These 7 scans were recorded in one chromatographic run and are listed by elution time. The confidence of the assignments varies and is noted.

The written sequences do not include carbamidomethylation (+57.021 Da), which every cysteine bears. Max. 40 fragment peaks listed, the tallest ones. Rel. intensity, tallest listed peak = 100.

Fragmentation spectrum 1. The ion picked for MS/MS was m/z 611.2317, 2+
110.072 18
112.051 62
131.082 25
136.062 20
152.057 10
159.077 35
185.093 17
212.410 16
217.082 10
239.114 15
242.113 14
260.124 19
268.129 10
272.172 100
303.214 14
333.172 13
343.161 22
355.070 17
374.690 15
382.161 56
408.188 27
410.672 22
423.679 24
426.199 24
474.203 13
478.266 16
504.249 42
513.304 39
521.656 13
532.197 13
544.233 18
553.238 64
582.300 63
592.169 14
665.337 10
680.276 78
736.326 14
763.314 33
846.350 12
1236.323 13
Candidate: SATTT[Phospho]PSGS[Phospho]PR, fair, 75% / SATTT[Phospho]PS[Phospho]GSPR, speculative, 20%
Same sequence; the site is what is uncertain.
Protein's organism: Homo sapiens | Observed mass: 1220.449 Da
Assigned peaks for the leading candidate:
110.072 18 unassigned
112.051 62 unassigned
131.082 25 a2
136.062 20 unassigned
152.057 10 unassigned
159.077 35 b2
185.093 17 internal-PS
212.410 16 unassigned
217.082 10 unassigned
239.114 15 unassigned
242.113 14 b3-H2O
260.124 19 b3
268.129 10 unassigned
272.172 100 y2
303.214 14 unassigned
333.172 13 unassigned
343.161 22 b4-H2O
355.070 17 unassigned
374.690 15 unassigned
382.161 56 y7-H3PO4²⁺
408.188 27 unassigned
410.672 22 unassigned
423.679 24 unassigned
426.199 24 unassigned
474.203 13 unassigned
478.266 16 unassigned
504.249 42 unassigned
513.304 39 unassigned
521.656 13 unassigned
532.197 13 y9²⁺
544.233 18 unassigned
553.238 64 unassigned
582.300 63 y6-H3PO4
592.169 14 unassigned
665.337 10 unassigned
680.276 78 y6
736.326 14 unassigned
763.314 33 y7-H3PO4
846.350 12 unassigned
1236.323 13 unassigned

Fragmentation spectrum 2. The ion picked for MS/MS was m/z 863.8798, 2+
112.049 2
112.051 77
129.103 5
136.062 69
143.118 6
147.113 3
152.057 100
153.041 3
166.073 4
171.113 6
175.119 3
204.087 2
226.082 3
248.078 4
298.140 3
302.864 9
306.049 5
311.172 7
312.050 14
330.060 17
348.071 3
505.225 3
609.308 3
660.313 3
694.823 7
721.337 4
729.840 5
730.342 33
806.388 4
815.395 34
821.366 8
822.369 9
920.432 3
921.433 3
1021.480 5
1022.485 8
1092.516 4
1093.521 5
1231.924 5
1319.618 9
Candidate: AVAS[Phospho]PEATVSQTDENK, good, 90%
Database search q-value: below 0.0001 | Observed mass: 1725.745 Da
Assigned peaks:
112.049 2 unassigned
112.051 77 unassigned
129.103 5 y1-H2O
136.062 69 unassigned
143.118 6 a2
147.113 3 y1
152.057 100 unassigned
153.041 3 unassigned
166.073 4 unassigned
171.113 6 b2
175.119 3 unassigned
204.087 2 unassigned
226.082 3 unassigned
248.078 4 unassigned
298.140 3 unassigned
302.864 9 unassigned
306.049 5 unassigned
311.172 7 b4-H3PO4
312.050 14 unassigned
330.060 17 unassigned
348.071 3 unassigned
505.225 3 y4
609.308 3 unassigned
660.313 3 unassigned
694.823 7 unassigned
721.337 4 unassigned
729.840 5 y14-H3PO4²⁺
730.342 33 unassigned
806.388 4 unassigned
815.395 34 unassigned
821.366 8 y7
822.369 9 y7 iso1
920.432 3 y8
921.433 3 unassigned
1021.480 5 y9
1022.485 8 unassigned
1092.516 4 y10
1093.521 5 y10 iso1
1231.924 5 unassigned
1319.618 9 unassigned

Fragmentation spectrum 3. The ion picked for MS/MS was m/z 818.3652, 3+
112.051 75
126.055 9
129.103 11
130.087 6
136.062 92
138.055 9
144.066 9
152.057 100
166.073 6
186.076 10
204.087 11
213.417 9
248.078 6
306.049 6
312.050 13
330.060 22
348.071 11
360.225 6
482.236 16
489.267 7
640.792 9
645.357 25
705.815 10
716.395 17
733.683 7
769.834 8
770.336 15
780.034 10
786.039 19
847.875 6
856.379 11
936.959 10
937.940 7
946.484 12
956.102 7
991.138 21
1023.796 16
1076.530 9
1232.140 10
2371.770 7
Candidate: KSEHPESSLS[Phospho]SEEETAGVENVK, speculative, 25% / KSEHPESS[Phospho]LSSEEETAGVENVK, speculative, 20% / KSEHPESSLSS[Phospho]EEETAGVENVK, speculative, 20% / KSEHPES[Phospho]SLSSEEETAGVENVK, speculative, 20%
Same sequence; the site is what is uncertain.
Protein's organism: Homo sapiens | Observed mass: 2452.074 Da
Assigned peaks for the leading candidate:
112.051 75 unassigned
126.055 9 unassigned
129.103 11 y1-H2O
130.087 6 y1-NH3
136.062 92 unassigned
138.055 9 unassigned
144.066 9 unassigned
152.057 100 unassigned
166.073 6 unassigned
186.076 10 unassigned
204.087 11 unassigned
213.417 9 unassigned
248.078 6 unassigned
306.049 6 unassigned
312.050 13 unassigned
330.060 22 unassigned
348.071 11 unassigned
360.225 6 y3
482.236 16 b4
489.267 7 y4
640.792 9 b12-H3PO4²⁺
645.357 25 y6
705.815 10 unassigned
716.395 17 y7
733.683 7 unassigned
769.834 8 b14-H3PO4²⁺
770.336 15 b14-H3PO4²⁺ iso1
780.034 10 unassigned
786.039 19 unassigned
847.875 6 unassigned
856.379 11 unassigned
936.959 10 unassigned
937.940 7 unassigned
946.484 12 y9
956.102 7 unassigned
991.138 21 unassigned
1023.796 16 unassigned
1076.530 9 unassigned
1232.140 10 unassigned
2371.770 7 unassigned

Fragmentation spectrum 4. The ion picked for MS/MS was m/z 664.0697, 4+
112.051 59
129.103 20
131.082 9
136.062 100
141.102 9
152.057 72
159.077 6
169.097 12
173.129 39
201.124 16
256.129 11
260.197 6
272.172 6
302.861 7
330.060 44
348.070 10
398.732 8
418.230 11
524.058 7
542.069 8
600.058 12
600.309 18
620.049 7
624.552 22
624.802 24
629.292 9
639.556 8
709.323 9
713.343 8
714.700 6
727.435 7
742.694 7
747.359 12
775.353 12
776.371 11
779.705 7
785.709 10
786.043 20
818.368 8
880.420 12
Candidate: SAPASPVQS[Phospho]PAKEAETKS[Phospho]PLVSPSK, tentative, 40% / SAPAS[Phospho]PVQSPAKEAETKS[Phospho]PLVSPSK, speculative, 35% / SAPAS[Phospho]PVQS[Phospho]PAKEAETKSPLVSPSK, speculative, 5% / something unlisted, speculative, 20%
Same sequence; the site is what is uncertain.
Observed mass: 2652.250 Da
Assigned peaks for the leading candidate:
112.051 59 unassigned
129.103 20 y1-H2O
131.082 9 a2
136.062 100 unassigned
141.102 9 unassigned
152.057 72 unassigned
159.077 6 b2
169.097 12 unassigned
173.129 39 unassigned
201.124 16 unassigned
256.129 11 b3
260.197 6 unassigned
272.172 6 unassigned
302.861 7 unassigned
330.060 44 unassigned
348.070 10 unassigned
398.732 8 y8-H3PO4²⁺
418.230 11 y4
524.058 7 unassigned
542.069 8 unassigned
600.058 12 unassigned
600.309 18 unassigned
620.049 7 unassigned
624.552 22 y23⁴⁺
624.802 24 y23⁴⁺ iso1
629.292 9 unassigned
639.556 8 unassigned
709.323 9 unassigned
713.343 8 unassigned
714.700 6 unassigned
727.435 7 y7
742.694 7 unassigned
747.359 12 y20³⁺
775.353 12 unassigned
776.371 11 y21³⁺
779.705 7 unassigned
785.709 10 unassigned
786.043 20 unassigned
818.368 8 unassigned
880.420 12 b17²⁺

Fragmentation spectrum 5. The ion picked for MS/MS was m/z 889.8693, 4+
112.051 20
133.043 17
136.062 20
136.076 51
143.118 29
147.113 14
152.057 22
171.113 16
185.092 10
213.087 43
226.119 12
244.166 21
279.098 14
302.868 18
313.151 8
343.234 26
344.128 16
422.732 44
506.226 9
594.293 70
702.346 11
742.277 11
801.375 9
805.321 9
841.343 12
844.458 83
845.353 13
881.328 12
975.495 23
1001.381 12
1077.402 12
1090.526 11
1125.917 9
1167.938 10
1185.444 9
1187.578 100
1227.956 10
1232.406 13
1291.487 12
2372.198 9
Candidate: GAPSQDDESGGIEDS[Phospho]PDRGACSTPDMPQFEPVK, fair, 75% / GAPSQDDESGGIEDSPDRGACST[Phospho]PDMPQFEPVK, speculative, 10% / GAPSQDDESGGIEDSPDRGACS[Phospho]TPDMPQFEPVK, speculative, 5% / something unlisted, speculative, 10%
Same sequence; the site is what is uncertain.
Protein's organism: Homo sapiens | Observed mass: 3555.448 Da
Assigned peaks for the leading candidate:
112.051 20 unassigned
133.043 17 immonium C(cam)
136.062 20 unassigned
136.076 51 unassigned
143.118 29 internal-GI-CO
147.113 14 y1
152.057 22 unassigned
171.113 16 internal-GI
185.092 10 internal-PS
213.087 43 internal-PD
226.119 12 b3
244.166 21 unassigned
279.098 14 unassigned
302.868 18 unassigned
313.151 8 b4
343.234 26 y3
344.128 16 internal-PDM
422.732 44 y7²⁺
506.226 9 unassigned
594.293 70 y10²⁺
702.346 11 unassigned
742.277 11 unassigned
801.375 9 unassigned
805.321 9 unassigned
841.343 12 unassigned
844.458 83 y7
845.353 13 unassigned
881.328 12 unassigned
975.495 23 y8
1001.381 12 b11
1077.402 12 unassigned
1090.526 11 y9
1125.917 9 b22-H2O²⁺
1167.938 10 unassigned
1185.444 9 b23²⁺
1187.578 100 y10
1227.956 10 unassigned
1232.406 13 unassigned
1291.487 12 b25²⁺
2372.198 9 unassigned

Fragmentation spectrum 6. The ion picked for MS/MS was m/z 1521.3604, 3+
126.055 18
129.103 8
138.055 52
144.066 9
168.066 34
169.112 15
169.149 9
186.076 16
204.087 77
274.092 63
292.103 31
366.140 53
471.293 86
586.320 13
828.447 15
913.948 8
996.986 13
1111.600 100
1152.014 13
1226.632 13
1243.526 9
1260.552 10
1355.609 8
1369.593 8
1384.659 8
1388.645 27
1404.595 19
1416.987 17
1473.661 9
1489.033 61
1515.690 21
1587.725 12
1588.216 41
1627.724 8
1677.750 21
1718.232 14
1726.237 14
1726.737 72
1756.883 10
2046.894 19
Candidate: GQEPNDTNQYLKPPSRPS[Phospho]PDSSESDWETLDPSVLEDPNLK, speculative, 25% / GQEPNDTNQYLKPPSRPSPDSSESDWET[Phospho]LDPSVLEDPNLK, speculative, 10% / GQEPNDTNQYLKPPSRPSPDSSES[Phospho]DWETLDPSVLEDPNLK, speculative, 5% / GQEPNDTNQYLKPPSRPSPDSS[Phospho]ESDWETLDPSVLEDPNLK, speculative, 5% / something unlisted, tentative, 55%
Same sequence; the site is what is uncertain.
Observed mass: 4561.059 Da
Assigned peaks for the leading candidate:
126.055 18 unassigned
129.103 8 y1-H2O
138.055 52 unassigned
144.066 9 unassigned
168.066 34 unassigned
169.112 15 unassigned
169.149 9 unassigned
186.076 16 unassigned
204.087 77 unassigned
274.092 63 unassigned
292.103 31 unassigned
366.140 53 unassigned
471.293 86 y4
586.320 13 y5
828.447 15 y7
913.948 8 unassigned
996.986 13 unassigned
1111.600 100 y10
1152.014 13 unassigned
1226.632 13 y11
1243.526 9 b11-NH3
1260.552 10 b11
1355.609 8 unassigned
1369.593 8 unassigned
1384.659 8 unassigned
1388.645 27 b12
1404.595 19 unassigned
1416.987 17 unassigned
1473.661 9 unassigned
1489.033 61 unassigned
1515.690 21 precursor-NH3³⁺
1587.725 12 y28²⁺
1588.216 41 y28²⁺ iso1
1627.724 8 unassigned
1677.750 21 unassigned
1718.232 14 unassigned
1726.237 14 b30²⁺
1726.737 72 unassigned
1756.883 10 unassigned
2046.894 19 unassigned

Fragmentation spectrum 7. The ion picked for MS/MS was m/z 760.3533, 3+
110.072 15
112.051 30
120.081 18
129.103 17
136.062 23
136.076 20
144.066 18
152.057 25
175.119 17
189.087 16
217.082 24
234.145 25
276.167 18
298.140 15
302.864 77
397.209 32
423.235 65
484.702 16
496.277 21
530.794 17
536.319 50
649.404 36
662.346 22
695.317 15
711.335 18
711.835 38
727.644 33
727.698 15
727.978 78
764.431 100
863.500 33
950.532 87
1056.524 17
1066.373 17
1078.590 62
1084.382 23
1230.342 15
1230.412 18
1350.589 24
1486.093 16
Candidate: DTSSS[Phospho]PTTGSTVQSVDLIFTR, tentative, 55% / DTSS[Phospho]SPTTGSTVQSVDLIFTR, speculative, 15% / DTS[Phospho]SSPTTGSTVQSVDLIFTR, speculative, 15% / DTSSSPT[Phospho]TGSTVQSVDLIFTR, speculative, 5%
Same sequence; the site is what is uncertain.
Protein's organism: Homo sapiens | Observed mass: 2278.038 Da
Assigned peaks for the leading candidate:
110.072 15 unassigned
112.051 30 unassigned
120.081 18 immonium F
129.103 17 unassigned
136.062 23 unassigned
136.076 20 unassigned
144.066 18 unassigned
152.057 25 unassigned
175.119 17 y1
189.087 16 a2
217.082 24 b2
234.145 25 unassigned
276.167 18 y2
298.140 15 unassigned
302.864 77 unassigned
397.209 32 unassigned
423.235 65 y3
484.702 16 unassigned
496.277 21 unassigned
530.794 17 y9-H2O²⁺
536.319 50 y4
649.404 36 y5
662.346 22 unassigned
695.317 15 unassigned
711.335 18 unassigned
711.835 38 unassigned
727.644 33 unassigned
727.698 15 precursor-H3PO4³⁺
727.978 78 unassigned
764.431 100 y6
863.500 33 y7
950.532 87 y8
1056.524 17 unassigned
1066.373 17 unassigned
1078.590 62 y9
1084.382 23 b11-H2O
1230.342 15 unassigned
1230.412 18 unassigned
1350.589 24 unassigned
1486.093 16 unassigned

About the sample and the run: Derived from Homo sapiens. Experimental condition: material: brain tissue, entorhinal cortex; clinical group: Alzheimer's disease (Braak stage III-IV); extract: Fe(III)-IMAC phosphopeptide enrichment. Proteolytic enzyme: trypsin. Spectra were acquired by HCD fragmentation; the instrument was Q Exactive HF.